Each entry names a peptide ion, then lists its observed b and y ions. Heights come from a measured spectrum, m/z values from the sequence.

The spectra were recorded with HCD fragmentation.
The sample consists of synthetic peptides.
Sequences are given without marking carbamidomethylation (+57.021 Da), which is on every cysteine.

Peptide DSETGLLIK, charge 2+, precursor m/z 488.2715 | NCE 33
(147.113, 610) (y1),(203.066, 367) (b2),(260.197, 514) (y2),(332.109, 50) (b3),(373.281, 349) (y3)
(486.365, 60) (y4),(543.386, 546) (y5),(603.262, 28) (b6),(644.434, 1000) (y6),(773.477, 490) (y7)

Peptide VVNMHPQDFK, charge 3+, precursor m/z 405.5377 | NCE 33
(147.113, 593) (y1),(199.144, 127) (b2),(294.181, 1000) (y2),(386.193, 46) (y6^2),(409.208, 225) (y3)
(537.267, 104) (y4),(634.320, 876) (y5),(771.378, 101) (y6),(902.419, 62) (y7)

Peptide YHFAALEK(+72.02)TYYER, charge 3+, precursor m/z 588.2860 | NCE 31
(175.119, 427) (y1),(301.130, 275) (b2),(304.162, 72) (y2),(315.648, 32) (y4^2),(366.172, 12) (y5^2)
(448.198, 119) (b3),(466.230, 10) (y6^2),(467.225, 300) (y3),(516.761, 59) (b8^2),(519.235, 77) (b4)
(587.293, 20) (y8^2),(590.272, 1000) (b5),(630.288, 377) (y4),(703.356, 120) (b6),(731.336, 400) (y5)
(832.399, 103) (b7),(931.452, 81) (y6),(1032.515, 29) (b8),(1060.495, 51) (y7)

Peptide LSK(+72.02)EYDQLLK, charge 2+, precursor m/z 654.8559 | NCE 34
(147.113, 361) (y1),(201.123, 179) (b2),(260.197, 222) (y2),(373.281, 89) (y3),(401.239, 84) (b3)
(501.340, 255) (y4),(554.798, 127) (y8^2),(616.366, 216) (y5),(779.430, 683) (y6),(908.472, 1000) (y7)
(936.431, 79) (b7),(1108.589, 322) (y8),(1195.620, 359) (y9)

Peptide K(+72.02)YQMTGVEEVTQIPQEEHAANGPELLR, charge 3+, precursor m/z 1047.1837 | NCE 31
(175.119, 271) (y1),(288.203, 120) (y2),(364.187, 681) (b2),(401.287, 30) (y3),(440.715, 13) (b7^2)
(492.245, 987) (b3),(505.237, 33) (b8^2),(539.294, 56) (y10^2),(569.758, 3) (b9^2),(603.815, 59) (y11^2)
(623.286, 190) (b4),(668.336, 38) (y12^2),(669.816, 26) (b11^2),(684.404, 137) (y6),(724.333, 98) (b5)
(732.365, 11) (y13^2),(780.892, 1000) (y14^2),(798.447, 95) (y7),(837.434, 177) (y15^2),(869.484, 154) (y8)
(880.423, 148) (b7),(901.463, 77) (y16^2),(940.521, 132) (y9),(951.987, 316) (y17^2),(967.464, 12) (b16^2)
(1001.521, 137) (y18^2),(1066.043, 135) (y19^2),(1077.580, 128) (y10),(1130.564, 357) (y20^2),(1138.509, 34) (b9)
(1180.098, 119) (y21^2),(1206.623, 8) (y11),(1208.609, 268) (y22^2),(1237.577, 47) (b10),(1259.133, 231) (y23^2)
(1305.611, 3) (b23^2),(1324.653, 240) (y24^2),(1335.665, 51) (y12),(1338.625, 47) (b11),(1388.682, 86) (y25^2)
(1463.724, 19) (y13),(1466.683, 10) (b12),(1470.214, 21) (y26^2),(1560.776, 695) (y14),(1579.767, 48) (b13)
(1673.861, 90) (y15),(1676.820, 7) (b14),(1801.919, 3) (y16),(1902.967, 33) (y17)

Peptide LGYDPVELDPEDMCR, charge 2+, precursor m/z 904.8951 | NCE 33
(171.113, 73) (b2),(175.119, 57) (y1),(334.176, 39) (b3),(335.150, 23) (y2),(449.203, 120) (b4)
(466.190, 151) (y3),(546.256, 18) (b5),(581.217, 56) (y4),(645.324, 25) (b6),(680.797, 55) (y11^2)
(774.367, 28) (b7),(807.312, 1000) (y6),(922.339, 199) (y7),(1035.423, 188) (y8),(1164.466, 258) (y9)
(1263.534, 80) (y10),(1360.587, 300) (y11),(1475.614, 28) (y12)

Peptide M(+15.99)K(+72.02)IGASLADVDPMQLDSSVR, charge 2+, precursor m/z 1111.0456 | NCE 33
(175.119, 156) (y1),(348.159, 418) (b2),(448.251, 176) (y4),(461.243, 284) (b3),(518.264, 58) (b4)
(563.278, 70) (y5),(589.301, 71) (b5),(676.362, 40) (y6),(804.421, 36) (y7),(1032.514, 1000) (y9)
(1147.541, 192) (y10),(1246.610, 112) (y11),(1361.637, 96) (y12),(1432.674, 193) (y13),(1545.758, 70) (y14)
(1632.790, 135) (y15),(1760.848, 144) (y17)

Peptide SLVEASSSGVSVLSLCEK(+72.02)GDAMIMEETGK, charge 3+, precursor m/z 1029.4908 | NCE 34
(147.113, 160) (y1),(201.123, 678) (b2),(204.134, 272) (y2),(300.192, 284) (b3),(305.182, 459) (y3)
(429.234, 136) (b4),(434.225, 346) (y4),(500.271, 161) (b5),(563.267, 372) (y5),(587.304, 87) (b6)
(674.336, 33) (b7),(691.321, 58) (y12^2),(694.308, 819) (y6),(761.368, 43) (b8),(807.392, 486) (y7)
(818.389, 95) (b9),(917.457, 168) (b10),(938.432, 352) (y8),(1004.490, 99) (b11),(1009.469, 316) (y9)
(1103.558, 39) (b12),(1124.496, 228) (y10),(1181.518, 1000) (y11),(1216.642, 44) (b13),(1381.634, 309) (y12)
(1510.676, 223) (y13)